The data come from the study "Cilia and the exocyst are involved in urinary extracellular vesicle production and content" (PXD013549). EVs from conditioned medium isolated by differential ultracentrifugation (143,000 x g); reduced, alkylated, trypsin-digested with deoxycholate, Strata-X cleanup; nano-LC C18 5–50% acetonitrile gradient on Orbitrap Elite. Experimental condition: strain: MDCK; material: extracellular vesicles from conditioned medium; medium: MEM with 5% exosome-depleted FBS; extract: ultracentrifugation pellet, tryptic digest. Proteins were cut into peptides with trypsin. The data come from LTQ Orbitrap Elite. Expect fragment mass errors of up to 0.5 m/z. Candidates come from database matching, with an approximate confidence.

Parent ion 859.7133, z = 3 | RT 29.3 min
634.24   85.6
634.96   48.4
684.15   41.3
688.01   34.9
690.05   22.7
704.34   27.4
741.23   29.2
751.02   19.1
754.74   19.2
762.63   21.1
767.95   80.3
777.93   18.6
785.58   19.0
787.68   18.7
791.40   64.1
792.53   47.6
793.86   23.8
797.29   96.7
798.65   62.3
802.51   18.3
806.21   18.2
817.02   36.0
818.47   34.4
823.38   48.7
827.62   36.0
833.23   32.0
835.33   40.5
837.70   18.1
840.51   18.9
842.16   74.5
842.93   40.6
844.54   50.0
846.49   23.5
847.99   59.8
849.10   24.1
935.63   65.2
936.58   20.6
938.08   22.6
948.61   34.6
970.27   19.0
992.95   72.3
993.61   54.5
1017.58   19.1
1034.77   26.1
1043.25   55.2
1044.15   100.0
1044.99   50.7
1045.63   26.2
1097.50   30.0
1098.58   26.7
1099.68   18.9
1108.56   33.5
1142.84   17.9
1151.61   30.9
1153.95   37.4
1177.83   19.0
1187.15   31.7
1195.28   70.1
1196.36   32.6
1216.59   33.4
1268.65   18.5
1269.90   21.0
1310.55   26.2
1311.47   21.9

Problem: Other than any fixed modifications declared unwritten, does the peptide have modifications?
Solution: Modified: yes (carbamidomethylation on C8).

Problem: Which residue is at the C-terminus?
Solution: Lysine, K.

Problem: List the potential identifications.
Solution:
  STSSETDC[Carbamidomethyl]NDNVPSHKNPASSQSK	0.99

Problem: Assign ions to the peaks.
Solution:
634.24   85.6 [y12^2]
634.96   48.4 [none]
684.15   41.3 [y13^2]
688.01   34.9 [none]
690.05   22.7 [none]
704.34   27.4 [y7 or b13^2]
741.23   29.2 [y14^2]
751.02   19.1 [none]
754.74   19.2 [none]
762.63   21.1 [none]
767.95   80.3 [none]
777.93   18.6 [none]
785.58   19.0 [none]
787.68   18.7 [none]
791.40   64.1 [none]
792.53   47.6 [none]
793.86   23.8 [none]
797.29   96.7 [y22^3]
798.65   62.3 [y15^2]
802.51   18.3 [none]
806.21   18.2 [none]
817.02   36.0 [none]
818.47   34.4 [y8]
823.38   48.7 [none]
827.62   36.0 [none]
833.23   32.0 [none]
835.33   40.5 [none]
837.70   18.1 [none]
840.51   18.9 [none]
842.16   74.5 [none]
842.93   40.6 [none]
844.54   50.0 [none]
846.49   23.5 [none]
847.99   59.8 [none]
849.10   24.1 [none]
935.63   65.2 [y17^2]
936.58   20.6 [none]
938.08   22.6 [none]
948.61   34.6 [none]
970.27   19.0 [none]
992.95   72.3 [y18^2]
993.61   54.5 [none]
1017.58   19.1 [none]
1034.77   26.1 [none]
1043.25   55.2 [none]
1044.15   100.0 [none]
1044.99   50.7 [none]
1045.63   26.2 [none]
1097.50   30.0 [b10]
1098.58   26.7 [none]
1099.68   18.9 [none]
1108.56   33.5 [none]
1142.84   17.9 [none]
1151.61   30.9 [y21^2]
1153.95   37.4 [none]
1177.83   19.0 [none]
1187.15   31.7 [none]
1195.28   70.1 [y22^2]
1196.36   32.6 [none]
1216.59   33.4 [none]
1268.65   18.5 [none]
1269.90   21.0 [none]
1310.55   26.2 [b12]
1311.47   21.9 [b12 M+1]

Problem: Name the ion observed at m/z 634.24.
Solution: The ion y12^2 accounts for m/z 634.24: the last 12 residues (PSHKNPASSQSK), charge 2+.